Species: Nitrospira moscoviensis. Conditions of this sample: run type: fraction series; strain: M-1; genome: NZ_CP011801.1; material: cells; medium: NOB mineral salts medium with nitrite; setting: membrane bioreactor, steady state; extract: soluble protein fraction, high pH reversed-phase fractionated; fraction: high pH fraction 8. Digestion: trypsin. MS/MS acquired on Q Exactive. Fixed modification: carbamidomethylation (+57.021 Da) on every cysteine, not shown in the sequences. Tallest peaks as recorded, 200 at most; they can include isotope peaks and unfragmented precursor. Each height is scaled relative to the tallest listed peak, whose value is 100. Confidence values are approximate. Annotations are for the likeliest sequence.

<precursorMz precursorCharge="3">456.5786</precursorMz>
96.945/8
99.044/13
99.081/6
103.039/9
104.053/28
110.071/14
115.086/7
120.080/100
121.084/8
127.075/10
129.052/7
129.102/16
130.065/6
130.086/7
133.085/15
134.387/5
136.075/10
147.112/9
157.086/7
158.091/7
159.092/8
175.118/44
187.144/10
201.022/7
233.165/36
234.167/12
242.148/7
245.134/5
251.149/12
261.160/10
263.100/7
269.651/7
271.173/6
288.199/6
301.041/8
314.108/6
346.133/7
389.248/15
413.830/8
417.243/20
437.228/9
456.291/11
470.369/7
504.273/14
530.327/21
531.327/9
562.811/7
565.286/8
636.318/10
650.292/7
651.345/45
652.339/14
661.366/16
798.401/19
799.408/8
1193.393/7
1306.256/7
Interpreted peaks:
  175.118 y1 +R
  417.243 y3 +LE
  530.327 y4 +L
  661.366 y5 +M
  251.149 b2 +LH
  437.228 b3 +W
  565.286 b4 +Q
  636.318 b5 +A
  158.091 y1-NH3
  104.053 immonium M
  110.071 immonium H
  159.092 immonium W
  531.327 y4 M+1
Peptide call: LHWQAAMLLER
Chance of being right: 98%
Modified residues: none
Chemical formula: C62H98N18O15S
Calculated mass: 1366.7180 Da
Precursor error: -2.9 ppm
Intensity explained: 28%
Backbone bonds with an ion: 8 of 10
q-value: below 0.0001
Protein match: RCK C-terminal domain-containing protein (NITMOv2_2059, A0A0K2GBZ5)
Species: Nitrospira moscoviensis
Residues whose order the peaks leave open: L1-H2, L9-E10